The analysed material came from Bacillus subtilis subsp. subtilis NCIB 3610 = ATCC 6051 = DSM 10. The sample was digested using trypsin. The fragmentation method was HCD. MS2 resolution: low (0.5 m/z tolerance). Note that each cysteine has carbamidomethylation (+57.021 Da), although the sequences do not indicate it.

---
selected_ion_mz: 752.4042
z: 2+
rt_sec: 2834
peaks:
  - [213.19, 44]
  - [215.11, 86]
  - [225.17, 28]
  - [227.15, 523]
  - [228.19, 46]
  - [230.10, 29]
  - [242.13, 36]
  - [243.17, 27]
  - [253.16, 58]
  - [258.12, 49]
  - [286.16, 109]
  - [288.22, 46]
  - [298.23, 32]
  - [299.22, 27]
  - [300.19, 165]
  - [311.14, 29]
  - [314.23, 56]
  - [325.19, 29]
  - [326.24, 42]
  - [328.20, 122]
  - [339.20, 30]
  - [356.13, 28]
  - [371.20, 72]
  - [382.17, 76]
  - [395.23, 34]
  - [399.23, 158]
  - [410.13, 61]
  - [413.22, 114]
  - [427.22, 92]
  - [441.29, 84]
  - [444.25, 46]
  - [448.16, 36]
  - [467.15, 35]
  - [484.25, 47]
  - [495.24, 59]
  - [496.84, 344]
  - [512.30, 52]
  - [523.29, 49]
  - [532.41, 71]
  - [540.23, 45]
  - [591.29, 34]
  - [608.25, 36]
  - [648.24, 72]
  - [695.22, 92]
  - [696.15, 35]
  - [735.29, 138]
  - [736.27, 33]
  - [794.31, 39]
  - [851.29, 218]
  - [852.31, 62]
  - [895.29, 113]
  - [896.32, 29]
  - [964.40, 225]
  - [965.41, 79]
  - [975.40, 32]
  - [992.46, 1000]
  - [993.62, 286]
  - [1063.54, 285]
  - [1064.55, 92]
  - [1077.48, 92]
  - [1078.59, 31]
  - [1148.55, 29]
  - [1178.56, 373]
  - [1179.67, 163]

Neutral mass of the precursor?
1502.794 Da. Working: subtract the proton mass 1.00728 from the m/z, then multiply by 2.

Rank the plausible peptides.
ILVDAPCSGFGVIR
Reliability: firm
Also possible: -

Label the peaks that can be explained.
288.22 is y2 | 444.25 is y4 | 648.24 is y6 | 735.29 is y7 | 448.16 is y8++ | 992.46 is y9 | 496.84 is y9++ | 1063.54 is y10 | 532.41 is y10++ | 1178.56 is y11 | 227.15 is b2 | 326.24 is b3 | 441.29 is b4 | 512.30 is b5 | 427.22 is y4-NH3 | 975.40 is y9-NH3 | 298.23 is a3 | 413.22 is a4 | 484.25 is a5 | 895.29 is y8 or b9-H2O | 736.27 is y7 M+1 | 993.62 is y9 M+1 | 1064.55 is y10 M+1 | 1179.67 is y11 M+1